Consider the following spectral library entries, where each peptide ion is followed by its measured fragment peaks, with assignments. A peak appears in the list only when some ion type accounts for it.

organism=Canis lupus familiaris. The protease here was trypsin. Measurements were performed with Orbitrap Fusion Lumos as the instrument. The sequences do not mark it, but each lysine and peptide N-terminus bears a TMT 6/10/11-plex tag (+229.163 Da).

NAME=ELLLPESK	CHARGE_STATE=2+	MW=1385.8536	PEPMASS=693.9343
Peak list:
(230.17, 57) = intact tag
(314.14, 4) = internal PES
(331.22, 14) = a1
(359.21, 45) = b1
(376.28, 22) = y1
(444.30, 13) = a2
(463.31, 22) = y2
(472.30, 50) = b2
(557.39, 9) = a3
(585.38, 83) = b3
(592.35, 6) = y3
(670.48, 7) = a4
(689.41, 100) = y4
(698.47, 46) = b4
(802.49, 28) = y5
(915.58, 9) = y6
(1028.66, 11) = y7
Match probability: 0.99

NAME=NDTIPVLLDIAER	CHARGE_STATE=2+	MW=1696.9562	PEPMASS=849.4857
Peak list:
(175.12, 35) = y1
(230.17, 33) = intact tag
(344.21, 17) = b1
(358.17, 8) = y3-NH3
(375.20, 11) = y3
(459.24, 54) = b2
(488.28, 100) = y4
(538.33, 25) = internal PVLLD
(542.28, 9) = b3-H2O
(560.29, 67) = b3
(645.38, 21) = a4
(673.37, 72) = b4
(869.49, 28) = b6
(982.58, 15) = b7
(1025.60, 72) = y9
(1138.69, 22) = y10
(1210.68, 18) = b9
(1239.73, 35) = y11
Match probability: 0.99

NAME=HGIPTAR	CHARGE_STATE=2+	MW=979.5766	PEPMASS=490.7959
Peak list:
(110.07, 7) = imm H
(158.09, 8) = y1-NH3
(171.11, 8) = internal GI
(175.12, 57) = y1
(181.10, 8) = internal PT-H2O
(199.11, 6) = internal PT
(229.13, 7) = y2-NH3
(230.17, 77) = intact tag
(330.18, 7) = y3-NH3
(339.23, 10) = a1
(359.22, 8) = b5-H2O(2+)
(367.23, 27) = b1
(424.25, 57) = b2
(427.23, 46) = y4-NH3
(444.26, 27) = y4
(481.79, 6) = p-H2O(2+)
(509.34, 29) = a3
(537.34, 100) = b3
(614.36, 58) = y6
(717.42, 10) = b5-H2O
(735.44, 12) = b5
Match probability: 0.95